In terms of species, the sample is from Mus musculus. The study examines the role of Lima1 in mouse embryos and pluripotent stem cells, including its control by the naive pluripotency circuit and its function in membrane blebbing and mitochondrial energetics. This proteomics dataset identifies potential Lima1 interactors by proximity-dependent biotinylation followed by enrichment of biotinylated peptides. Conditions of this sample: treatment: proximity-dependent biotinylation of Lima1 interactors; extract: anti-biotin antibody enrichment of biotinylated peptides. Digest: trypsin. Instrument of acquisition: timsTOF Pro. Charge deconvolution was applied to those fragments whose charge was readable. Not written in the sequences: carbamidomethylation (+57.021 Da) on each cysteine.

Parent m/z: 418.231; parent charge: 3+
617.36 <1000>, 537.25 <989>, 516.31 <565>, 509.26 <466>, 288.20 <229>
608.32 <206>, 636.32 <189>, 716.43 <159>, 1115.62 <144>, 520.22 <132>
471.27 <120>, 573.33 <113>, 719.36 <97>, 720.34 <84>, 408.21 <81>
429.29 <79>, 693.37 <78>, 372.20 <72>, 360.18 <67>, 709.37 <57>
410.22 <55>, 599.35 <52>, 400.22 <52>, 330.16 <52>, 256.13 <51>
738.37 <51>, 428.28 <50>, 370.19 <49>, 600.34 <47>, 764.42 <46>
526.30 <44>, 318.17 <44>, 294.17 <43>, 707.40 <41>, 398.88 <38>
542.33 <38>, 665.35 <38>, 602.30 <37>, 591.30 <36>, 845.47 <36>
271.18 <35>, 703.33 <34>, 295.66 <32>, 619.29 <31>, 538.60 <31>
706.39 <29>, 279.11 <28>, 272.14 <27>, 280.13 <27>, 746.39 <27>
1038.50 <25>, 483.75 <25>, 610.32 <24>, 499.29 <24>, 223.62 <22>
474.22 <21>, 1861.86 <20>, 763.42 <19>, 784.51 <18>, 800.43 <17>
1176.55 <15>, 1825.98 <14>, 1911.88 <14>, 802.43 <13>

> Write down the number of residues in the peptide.
Residue count: 10.

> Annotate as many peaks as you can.
271.18 y2-NH3, 288.20 y2, 294.17 b2, 330.16 internal EVT, 360.18 b6-H2O++, 400.22 y3-NH3, 408.21 b3, 499.29 y4-NH3, 509.26 a4, 516.31 y4, 520.22 b4-NH3, 537.25 b4, 599.35 y5-H2O, 600.34 y5-NH3, 608.32 a5, 617.36 y5, 619.29 b5-NH3, 636.32 b5, 716.43 y6, 719.36 b6-H2O, 720.34 b6-NH3, 845.47 y7, 1115.62 y9

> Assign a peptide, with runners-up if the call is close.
{"HRNEVTVELR": "99%"}